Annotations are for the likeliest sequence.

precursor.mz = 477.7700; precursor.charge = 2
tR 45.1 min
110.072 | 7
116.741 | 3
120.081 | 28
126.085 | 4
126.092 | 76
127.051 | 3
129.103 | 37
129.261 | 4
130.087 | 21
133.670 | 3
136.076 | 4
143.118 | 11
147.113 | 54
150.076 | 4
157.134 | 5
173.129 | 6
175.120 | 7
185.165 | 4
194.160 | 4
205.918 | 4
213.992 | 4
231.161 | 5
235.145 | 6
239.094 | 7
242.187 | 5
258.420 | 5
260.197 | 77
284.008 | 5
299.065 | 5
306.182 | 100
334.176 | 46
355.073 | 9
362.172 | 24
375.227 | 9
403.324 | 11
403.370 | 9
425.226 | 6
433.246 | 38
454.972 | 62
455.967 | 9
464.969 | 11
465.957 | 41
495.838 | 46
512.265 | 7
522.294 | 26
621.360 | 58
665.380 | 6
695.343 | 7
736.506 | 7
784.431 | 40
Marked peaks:
120.081,Imm-F
129.103,y1-H2O
130.087,y1-NH3
136.076,Imm-Y
143.118,a1
147.113,y1
242.187,y2-H2O
260.197,y2
306.182,a2
334.176,b2
362.172,internal VFD
375.227,y3
433.246,b3
522.294,y4
621.360,y5
695.343,b5
784.431,y6
Top candidate: (ac)-KYVFDIK, 95% / K(ac)YVFDIK, 5%
The site of the modification is ambiguous.
Calculated monoisotopic mass: 953.5222 Da
Matched intensity: 60%
Source protein: E3 ubiquitin-protein ligase MYLIP (MYLIP, Q8WY64)
Organism: Homo sapiens
Order not shown by the fragments: none

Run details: Source organism: Homo sapiens. Digestion protease: trypsin. Fragmentation technique: HCD.